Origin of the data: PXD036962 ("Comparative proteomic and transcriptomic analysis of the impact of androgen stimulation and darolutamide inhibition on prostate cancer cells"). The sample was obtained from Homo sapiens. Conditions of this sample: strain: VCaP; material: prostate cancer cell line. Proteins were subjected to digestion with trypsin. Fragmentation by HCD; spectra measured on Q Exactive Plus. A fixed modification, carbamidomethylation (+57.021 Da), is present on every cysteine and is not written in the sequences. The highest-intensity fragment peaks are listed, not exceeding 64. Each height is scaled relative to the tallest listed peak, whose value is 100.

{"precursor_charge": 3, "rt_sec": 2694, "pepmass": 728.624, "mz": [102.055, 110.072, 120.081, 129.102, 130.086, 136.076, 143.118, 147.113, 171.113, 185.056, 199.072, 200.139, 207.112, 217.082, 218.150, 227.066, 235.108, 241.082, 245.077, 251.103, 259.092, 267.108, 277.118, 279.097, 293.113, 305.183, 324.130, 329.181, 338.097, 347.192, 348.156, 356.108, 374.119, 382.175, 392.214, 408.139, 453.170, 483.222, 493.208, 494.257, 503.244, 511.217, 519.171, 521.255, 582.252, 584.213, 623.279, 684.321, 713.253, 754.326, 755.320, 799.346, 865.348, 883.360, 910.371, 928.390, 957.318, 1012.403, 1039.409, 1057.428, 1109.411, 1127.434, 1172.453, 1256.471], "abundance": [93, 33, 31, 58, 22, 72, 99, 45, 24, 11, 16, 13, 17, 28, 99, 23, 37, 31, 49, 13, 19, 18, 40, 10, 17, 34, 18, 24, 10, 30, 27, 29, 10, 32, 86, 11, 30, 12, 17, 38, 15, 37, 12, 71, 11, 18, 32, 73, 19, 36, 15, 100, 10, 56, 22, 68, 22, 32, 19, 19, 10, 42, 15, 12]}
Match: GLGEHEMEEDEEDYESSAK
Confidence: high, 99%
Modifications: none
Chemical formula: C88H130N22O41S
Theoretical neutral mass: 2182.8485 Da
Share of listed intensity explained: 79%
Observed mass: 2182.850 Da
Order taken from the database: G1-L2, G3-E6
Marked peaks: 102.055 [imm E] | 110.072 [imm H] | 129.102 [y1-18] | 130.086 [y1-17] | 136.076 [imm Y] | 143.118 [a2] | 147.113 [y1] | 171.113 [b2] | 199.072 [ES-18 internal] | 200.139 [a3] | 217.082 [ES internal] | 218.150 [y2] | 227.066 [ED-18 internal] | 241.082 [EE-18 internal] | 245.077 [ED internal] | 251.103 [DY-28 internal] | 259.092 [EE internal] | 267.108 [EH internal] | 279.097 [DY internal] | 293.113 [YE internal] | 305.183 [y3] | 324.130 [GEH internal] | 356.108 [EED-18 internal] | 374.119 [EED internal] | 392.214 [y4] | 408.139 [EDY internal] | 453.170 [GEHE internal] | 503.244 [y5-18] | 519.171 [EMEE internal] | 521.255 [y5] | 623.279 [b6] | 684.321 [y6] | 754.326 [b7] | 799.346 [y7] | 865.348 [b8-18] | 883.360 [b8] | 910.371 [y8-18] | 928.390 [y8] | 1012.403 [b9] | 1039.409 [y9-18] | 1057.428 [y9] | 1109.411 [b10-18] | 1127.434 [b10] | 1172.453 [y10] | 1256.471 [b11]